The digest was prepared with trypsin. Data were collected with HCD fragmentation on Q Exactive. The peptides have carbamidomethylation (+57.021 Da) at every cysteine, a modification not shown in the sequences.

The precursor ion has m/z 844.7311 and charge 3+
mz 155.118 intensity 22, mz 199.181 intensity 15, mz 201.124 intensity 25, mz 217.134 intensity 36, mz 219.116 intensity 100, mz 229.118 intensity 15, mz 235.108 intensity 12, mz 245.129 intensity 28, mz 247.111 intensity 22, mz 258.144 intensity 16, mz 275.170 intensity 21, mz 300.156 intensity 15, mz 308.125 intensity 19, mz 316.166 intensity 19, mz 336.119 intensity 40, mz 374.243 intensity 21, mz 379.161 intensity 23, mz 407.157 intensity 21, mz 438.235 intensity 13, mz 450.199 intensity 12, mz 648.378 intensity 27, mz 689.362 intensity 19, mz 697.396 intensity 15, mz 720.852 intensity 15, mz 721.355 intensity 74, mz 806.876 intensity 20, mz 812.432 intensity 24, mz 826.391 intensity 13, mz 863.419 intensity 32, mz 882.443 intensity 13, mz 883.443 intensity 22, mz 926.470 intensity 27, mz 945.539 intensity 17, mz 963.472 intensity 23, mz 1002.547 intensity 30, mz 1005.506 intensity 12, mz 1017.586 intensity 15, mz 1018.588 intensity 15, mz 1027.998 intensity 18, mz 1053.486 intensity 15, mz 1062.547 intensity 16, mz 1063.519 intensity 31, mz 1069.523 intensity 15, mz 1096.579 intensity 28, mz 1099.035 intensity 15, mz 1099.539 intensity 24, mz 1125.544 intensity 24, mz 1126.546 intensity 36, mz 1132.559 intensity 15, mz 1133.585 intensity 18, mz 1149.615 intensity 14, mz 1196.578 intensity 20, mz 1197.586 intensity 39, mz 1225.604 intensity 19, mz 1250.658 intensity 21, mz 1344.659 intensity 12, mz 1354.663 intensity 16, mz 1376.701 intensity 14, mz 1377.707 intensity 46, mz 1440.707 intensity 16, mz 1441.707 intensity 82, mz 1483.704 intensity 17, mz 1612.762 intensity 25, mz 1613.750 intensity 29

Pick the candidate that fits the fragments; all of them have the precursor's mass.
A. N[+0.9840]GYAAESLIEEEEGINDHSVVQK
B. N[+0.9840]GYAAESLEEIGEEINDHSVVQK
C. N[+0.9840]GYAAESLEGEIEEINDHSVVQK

The answer is A. Number of matched b and y ions: 18 for A, 13 for B and 12 for C.

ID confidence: 90%
Peak assignments: {"b3": 336.119, "y15²⁺": 863.419, "y19²⁺": 1063.519, "y10": 1096.579, "y8": 926.470, "y14": 1612.762, "y20²⁺ M+1": 1099.539, "y7": 812.432, "y17²⁺": 963.472, "a4": 379.161, "y3": 374.243, "b4": 407.157, "y2": 275.170, "y14²⁺": 806.876, "a3": 308.125, "y11": 1225.604, "y18²⁺": 1027.998, "y13": 1483.704, "y12": 1354.663, "y2-NH3": 258.144, "y20²⁺": 1099.035, "y6": 697.396, "internal-EGI": 300.156}